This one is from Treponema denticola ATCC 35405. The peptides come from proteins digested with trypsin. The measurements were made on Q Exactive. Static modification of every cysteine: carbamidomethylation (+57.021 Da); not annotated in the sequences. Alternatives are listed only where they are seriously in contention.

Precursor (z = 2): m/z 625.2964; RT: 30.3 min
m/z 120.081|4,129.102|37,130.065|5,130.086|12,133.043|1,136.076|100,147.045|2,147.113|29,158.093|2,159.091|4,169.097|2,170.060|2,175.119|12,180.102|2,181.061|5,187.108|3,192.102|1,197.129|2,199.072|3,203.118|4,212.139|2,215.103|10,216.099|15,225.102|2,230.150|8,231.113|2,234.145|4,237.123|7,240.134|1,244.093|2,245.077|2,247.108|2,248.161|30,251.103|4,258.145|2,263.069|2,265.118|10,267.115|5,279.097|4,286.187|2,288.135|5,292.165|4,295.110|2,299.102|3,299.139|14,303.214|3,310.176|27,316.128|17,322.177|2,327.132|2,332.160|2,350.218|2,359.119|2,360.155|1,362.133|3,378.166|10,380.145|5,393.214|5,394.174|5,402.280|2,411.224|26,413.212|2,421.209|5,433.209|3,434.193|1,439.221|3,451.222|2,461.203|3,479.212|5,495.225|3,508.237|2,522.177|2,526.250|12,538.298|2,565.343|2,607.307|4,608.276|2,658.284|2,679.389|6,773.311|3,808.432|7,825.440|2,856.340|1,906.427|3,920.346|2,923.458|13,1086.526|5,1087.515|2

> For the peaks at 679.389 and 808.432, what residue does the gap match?
Measured gap 129.043 versus residue mass 129.043: a match to glutamate (E).

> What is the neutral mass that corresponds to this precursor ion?
M = (m/z − 1.00728) × 2 = 1248.578 Da.

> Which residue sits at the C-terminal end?
Arginine [R].

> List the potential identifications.
YYDENYVKR
Match confidence: very strong

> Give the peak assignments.
immonium Y: 136.076
y1-NH3: 158.093
y1: 175.119
y2-NH3: 286.187
a2: 299.139
y2: 303.214
b2: 327.132
int DEN: 359.119
y3: 402.280
y4: 565.343
y5: 679.389
y6: 808.432
y7-NH3: 906.427
y7: 923.458
y8: 1086.526

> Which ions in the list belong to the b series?
b2.